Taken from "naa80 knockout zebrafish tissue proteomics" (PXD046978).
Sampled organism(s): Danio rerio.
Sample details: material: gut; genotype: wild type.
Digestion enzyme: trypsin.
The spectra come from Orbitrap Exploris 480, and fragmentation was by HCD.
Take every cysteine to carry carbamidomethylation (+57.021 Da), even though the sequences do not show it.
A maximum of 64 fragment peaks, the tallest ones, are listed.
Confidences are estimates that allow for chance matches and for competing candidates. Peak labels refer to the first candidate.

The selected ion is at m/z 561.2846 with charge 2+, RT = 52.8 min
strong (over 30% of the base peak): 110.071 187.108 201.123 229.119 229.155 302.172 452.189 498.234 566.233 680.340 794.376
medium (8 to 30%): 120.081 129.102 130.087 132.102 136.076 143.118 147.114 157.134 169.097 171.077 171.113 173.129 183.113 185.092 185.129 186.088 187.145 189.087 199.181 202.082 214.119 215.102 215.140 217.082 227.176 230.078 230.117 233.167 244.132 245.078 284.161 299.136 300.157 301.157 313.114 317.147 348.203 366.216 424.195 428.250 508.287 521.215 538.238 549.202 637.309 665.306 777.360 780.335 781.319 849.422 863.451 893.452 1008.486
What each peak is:
110.071  immonium H
132.102  y1
201.123  a2
229.119  b2
229.155  y2
348.203  y3-H2O
366.216  y3
508.287  y5
680.340  y7
777.360  y8-NH3
794.376  y8
893.452  y9
1008.486  y10
Top hit: IDVNGDAAHPL
Est. probability: 99%
PTMs: none | Formula: C48H76N14O17 | Monoisotopic mass: 1120.5513 Da | Precursor error: +3.0 ppm | Explained intensity: 36% | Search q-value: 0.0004 | Protein: Glutathione peroxidase (gpx4b, A0A8M1N743) | Location: 127-137 | Protein's organism: Danio rerio | Precursor neutral mass: 1120.555 Da | Specificity: one end was not made by the enzyme | Order not fixed by the main ion series: G5-D6